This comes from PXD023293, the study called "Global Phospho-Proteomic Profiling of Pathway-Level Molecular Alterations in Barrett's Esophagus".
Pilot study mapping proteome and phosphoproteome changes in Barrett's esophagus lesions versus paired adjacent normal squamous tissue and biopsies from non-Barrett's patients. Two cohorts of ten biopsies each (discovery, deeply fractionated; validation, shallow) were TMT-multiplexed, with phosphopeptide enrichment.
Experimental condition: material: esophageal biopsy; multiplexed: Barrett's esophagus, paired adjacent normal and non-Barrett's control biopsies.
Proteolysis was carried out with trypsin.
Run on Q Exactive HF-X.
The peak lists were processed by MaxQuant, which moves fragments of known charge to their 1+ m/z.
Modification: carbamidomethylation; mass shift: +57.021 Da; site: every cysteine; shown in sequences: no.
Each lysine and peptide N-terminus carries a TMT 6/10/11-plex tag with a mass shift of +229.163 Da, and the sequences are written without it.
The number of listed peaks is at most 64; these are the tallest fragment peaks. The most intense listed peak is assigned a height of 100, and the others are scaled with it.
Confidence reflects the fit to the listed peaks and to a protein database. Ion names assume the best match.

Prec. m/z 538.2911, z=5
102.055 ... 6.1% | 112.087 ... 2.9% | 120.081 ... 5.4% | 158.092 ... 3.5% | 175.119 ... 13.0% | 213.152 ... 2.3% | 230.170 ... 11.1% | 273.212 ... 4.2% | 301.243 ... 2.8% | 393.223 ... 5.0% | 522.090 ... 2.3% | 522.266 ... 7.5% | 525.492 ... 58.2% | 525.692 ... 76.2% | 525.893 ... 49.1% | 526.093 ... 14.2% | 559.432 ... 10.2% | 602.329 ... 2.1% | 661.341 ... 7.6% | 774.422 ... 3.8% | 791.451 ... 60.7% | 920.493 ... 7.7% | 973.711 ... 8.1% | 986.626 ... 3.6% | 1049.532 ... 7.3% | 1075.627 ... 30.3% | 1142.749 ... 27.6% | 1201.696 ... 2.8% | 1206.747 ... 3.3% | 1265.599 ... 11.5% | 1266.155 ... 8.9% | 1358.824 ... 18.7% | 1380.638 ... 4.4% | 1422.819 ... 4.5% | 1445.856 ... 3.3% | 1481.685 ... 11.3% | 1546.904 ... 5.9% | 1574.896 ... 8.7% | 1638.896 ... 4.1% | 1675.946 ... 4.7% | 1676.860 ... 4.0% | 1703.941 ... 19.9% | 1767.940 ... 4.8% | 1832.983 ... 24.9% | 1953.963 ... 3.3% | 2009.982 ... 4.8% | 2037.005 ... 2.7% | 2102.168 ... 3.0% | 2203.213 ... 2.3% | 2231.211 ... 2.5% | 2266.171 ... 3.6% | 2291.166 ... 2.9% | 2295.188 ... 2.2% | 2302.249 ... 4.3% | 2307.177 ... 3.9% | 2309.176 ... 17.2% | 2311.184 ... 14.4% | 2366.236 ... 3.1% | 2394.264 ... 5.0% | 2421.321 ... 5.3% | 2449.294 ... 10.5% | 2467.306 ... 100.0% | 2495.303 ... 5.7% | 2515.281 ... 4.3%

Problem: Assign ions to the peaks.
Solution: 525.692 (parent-CH4SO⁵⁺+i); 791.451 (y6); 525.492 (parent-CH4SO⁵⁺); 525.893 (parent-CH4SO⁵⁺+2i); 1142.749 (b4-CH4SO); 1832.983 (b10-CH4SO); 1703.941 (b9-CH4SO); 1358.824 (b6-CH4SO); 526.093 (parent-CH4SO⁵⁺+3i); 175.119 (y1); 1265.599 (y10); 1481.685 (y12); 230.170 (intact tag); 559.432 (a1); 1574.896 (b8-CH4SO); 920.493 (y7); 661.341 (y5-NH3); 522.266 (y4); 1049.532 (y8); 102.055 (immonium E); 2495.303 (b15-H2O); 120.081 (immonium F); 393.223 (y3); 1767.940 (b9); 1422.819 (b6); 1380.638 (y11); 2302.249 (b14-CH4SO); 1638.896 (b8); 774.422 (y6-NH3); 158.092 (y1-NH3); 1953.963 (y14); 1206.747 (b4); 1445.856 (b7-CH4SO); 2366.236 (b14); 2102.168 (b12-CH4SO); 112.087 (immonium R-NH3); 2037.005 (y15-CH4SO); 2231.211 (b13-CH4SO); 2295.188 (b13)

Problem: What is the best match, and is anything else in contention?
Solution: KM[Oxidation]KDTDSEEEIREAFR (confidence 99%)

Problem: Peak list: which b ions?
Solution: b4, b6, b8, b9, b13 and b14.

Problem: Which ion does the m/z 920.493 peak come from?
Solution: Ion: y7. m/z: 920.493. Corresponds to the last 7 residues (EIREAFR), charge 1+.